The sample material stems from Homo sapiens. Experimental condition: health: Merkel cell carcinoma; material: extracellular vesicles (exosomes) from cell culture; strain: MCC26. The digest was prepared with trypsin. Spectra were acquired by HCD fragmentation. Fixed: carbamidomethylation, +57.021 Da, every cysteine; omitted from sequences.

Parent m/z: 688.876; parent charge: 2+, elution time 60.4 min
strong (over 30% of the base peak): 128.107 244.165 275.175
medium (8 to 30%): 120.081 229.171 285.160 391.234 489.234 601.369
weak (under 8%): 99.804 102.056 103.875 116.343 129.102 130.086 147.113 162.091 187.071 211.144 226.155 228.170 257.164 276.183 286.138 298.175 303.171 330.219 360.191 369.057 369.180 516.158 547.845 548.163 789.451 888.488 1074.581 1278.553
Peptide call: [Acetyl]-LFGEVTSPLFPK - 99%
PTMs: acetylation on the N-terminus
Formula: C67H101N13O18
Monoisotopic mass: 1375.7388 Da
Source protein: Complement C1r subcomponent (C1R, P00736)
Organism: Homo sapiens
Order not fixed by the main ion series: L1-F2, T6-S7, P8-L9
Fragment ions:
immonium E	102.056
immonium F	120.081
a1	128.107
y1-H2O	129.102
y1-NH3	130.086
y1	147.113
internal-GE	187.071
internal-PL	211.144
y2-H2O	226.155
y2	244.165
a2	275.175
b2-H2O	285.160
internal-GEV	286.138
internal-SPL	298.175
b2	303.171
b3	360.191
y3	391.234
b4	489.234
y5	601.369
y7	789.451
y10	1074.581